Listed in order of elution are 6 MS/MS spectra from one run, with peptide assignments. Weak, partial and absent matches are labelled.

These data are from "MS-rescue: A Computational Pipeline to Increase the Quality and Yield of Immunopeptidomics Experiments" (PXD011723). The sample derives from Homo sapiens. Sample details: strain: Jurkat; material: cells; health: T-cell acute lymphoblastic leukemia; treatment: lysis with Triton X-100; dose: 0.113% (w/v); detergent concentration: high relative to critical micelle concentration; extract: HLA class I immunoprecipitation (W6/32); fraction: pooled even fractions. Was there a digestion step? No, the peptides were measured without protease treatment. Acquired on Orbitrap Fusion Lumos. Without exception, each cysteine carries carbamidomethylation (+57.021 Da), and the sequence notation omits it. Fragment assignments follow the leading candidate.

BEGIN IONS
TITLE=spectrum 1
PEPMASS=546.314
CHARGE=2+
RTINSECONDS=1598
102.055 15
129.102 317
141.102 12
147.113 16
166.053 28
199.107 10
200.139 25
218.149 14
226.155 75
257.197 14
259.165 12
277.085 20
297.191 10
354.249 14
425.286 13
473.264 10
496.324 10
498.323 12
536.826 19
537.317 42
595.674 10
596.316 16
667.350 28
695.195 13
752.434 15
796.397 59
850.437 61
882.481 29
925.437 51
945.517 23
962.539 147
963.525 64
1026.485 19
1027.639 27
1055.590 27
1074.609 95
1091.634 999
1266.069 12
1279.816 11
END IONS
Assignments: 147.113: y1, 850.437: y7, 963.525: y8, 945.517: b8, 473.264: b8^2, 129.102: y1-H2O, 537.317: precursor-H2O^2, 102.055: immonium E
Leading candidate: KIGQKFNEK, fair / KEM(+15.99)RVTLAK, speculative
The fragments do not clearly separate these candidates.

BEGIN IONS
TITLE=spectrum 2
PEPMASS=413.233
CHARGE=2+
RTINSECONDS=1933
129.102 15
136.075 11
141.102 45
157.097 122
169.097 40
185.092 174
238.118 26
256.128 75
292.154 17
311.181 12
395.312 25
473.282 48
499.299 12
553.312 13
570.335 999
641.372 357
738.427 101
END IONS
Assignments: 473.282: y5, 570.335: y6, 641.372: y7, 738.427: y8, 185.092: b2, 256.128: b3, 553.312: y6-NH3, 238.118: b3-H2O, 157.097: a2, 141.102: internal PA-CO, 169.097: internal PA, 311.181: internal PGR
Leading candidate: SPAPGRLGA, tentative / SPAPQGRL, speculative
The fragments do not clearly separate these candidates.

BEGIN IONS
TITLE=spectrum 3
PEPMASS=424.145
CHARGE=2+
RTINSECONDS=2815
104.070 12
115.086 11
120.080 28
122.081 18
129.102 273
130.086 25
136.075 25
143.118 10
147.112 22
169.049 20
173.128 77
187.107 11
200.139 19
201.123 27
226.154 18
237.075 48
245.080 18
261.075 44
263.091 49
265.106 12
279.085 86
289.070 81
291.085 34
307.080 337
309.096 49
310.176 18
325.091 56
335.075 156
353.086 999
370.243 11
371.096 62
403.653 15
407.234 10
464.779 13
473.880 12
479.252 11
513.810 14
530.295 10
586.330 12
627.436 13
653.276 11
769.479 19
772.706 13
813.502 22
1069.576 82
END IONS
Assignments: none made
Leading candidate: no confident match

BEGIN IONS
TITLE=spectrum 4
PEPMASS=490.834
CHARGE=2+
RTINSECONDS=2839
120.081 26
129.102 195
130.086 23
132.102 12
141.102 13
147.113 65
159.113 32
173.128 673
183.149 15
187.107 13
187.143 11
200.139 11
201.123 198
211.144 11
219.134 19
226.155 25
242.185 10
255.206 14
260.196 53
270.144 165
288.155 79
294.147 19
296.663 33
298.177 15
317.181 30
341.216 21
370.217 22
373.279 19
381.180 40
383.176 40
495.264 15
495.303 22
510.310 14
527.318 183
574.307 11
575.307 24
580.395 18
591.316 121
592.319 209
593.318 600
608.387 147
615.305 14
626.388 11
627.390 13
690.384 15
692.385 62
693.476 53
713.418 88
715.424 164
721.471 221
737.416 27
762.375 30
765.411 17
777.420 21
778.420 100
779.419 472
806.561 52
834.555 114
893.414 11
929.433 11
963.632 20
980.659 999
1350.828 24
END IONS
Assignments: none made
Leading candidate: none found

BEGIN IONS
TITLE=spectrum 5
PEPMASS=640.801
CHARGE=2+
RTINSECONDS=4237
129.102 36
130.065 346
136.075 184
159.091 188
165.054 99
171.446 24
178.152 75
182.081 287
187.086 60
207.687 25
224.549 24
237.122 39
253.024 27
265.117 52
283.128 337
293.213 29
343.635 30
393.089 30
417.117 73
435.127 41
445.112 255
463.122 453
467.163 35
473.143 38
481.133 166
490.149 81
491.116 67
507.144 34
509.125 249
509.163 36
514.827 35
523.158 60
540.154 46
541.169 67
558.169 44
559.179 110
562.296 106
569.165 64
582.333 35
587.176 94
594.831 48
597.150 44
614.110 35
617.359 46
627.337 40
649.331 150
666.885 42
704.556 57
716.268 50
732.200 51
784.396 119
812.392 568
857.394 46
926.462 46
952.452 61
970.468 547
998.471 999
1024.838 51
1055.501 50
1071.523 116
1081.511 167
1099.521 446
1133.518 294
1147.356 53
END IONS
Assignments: 182.081: y1, 283.128: y2, 562.296: b4, 649.331: b5, 812.392: b6, 998.471: b7, 1099.521: b8, 265.117: y2-H2O, 1081.511: b8-H2O, 784.396: a6, 1071.523: a8, 136.075: immonium Y, 159.091: immonium W
Leading candidate: YRIESYWTY, good
Explained intensity: 45% | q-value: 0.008 | Stretches of unproven order: Y1-E4

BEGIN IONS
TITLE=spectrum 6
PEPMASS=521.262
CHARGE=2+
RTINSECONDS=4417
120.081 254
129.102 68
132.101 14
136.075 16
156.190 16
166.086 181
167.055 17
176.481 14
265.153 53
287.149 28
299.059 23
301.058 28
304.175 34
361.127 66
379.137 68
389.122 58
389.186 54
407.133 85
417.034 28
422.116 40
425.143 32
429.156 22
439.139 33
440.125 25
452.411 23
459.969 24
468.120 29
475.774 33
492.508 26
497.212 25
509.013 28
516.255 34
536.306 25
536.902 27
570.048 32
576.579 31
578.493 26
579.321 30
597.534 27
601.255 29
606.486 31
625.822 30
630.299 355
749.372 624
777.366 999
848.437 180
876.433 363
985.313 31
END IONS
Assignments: 166.086: y1, 265.153: y2, 304.175: b2, 516.255: b4, 630.299: b5, 777.366: b6, 389.186: b6^2, 876.433: b7, 287.149: b2-NH3, 749.372: a6, 848.437: a7, 120.081: immonium F
Leading candidate: FRPDNFVF, good
Explained intensity: 73% | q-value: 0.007 | Stretches of unproven order: F1-R2, P3-D4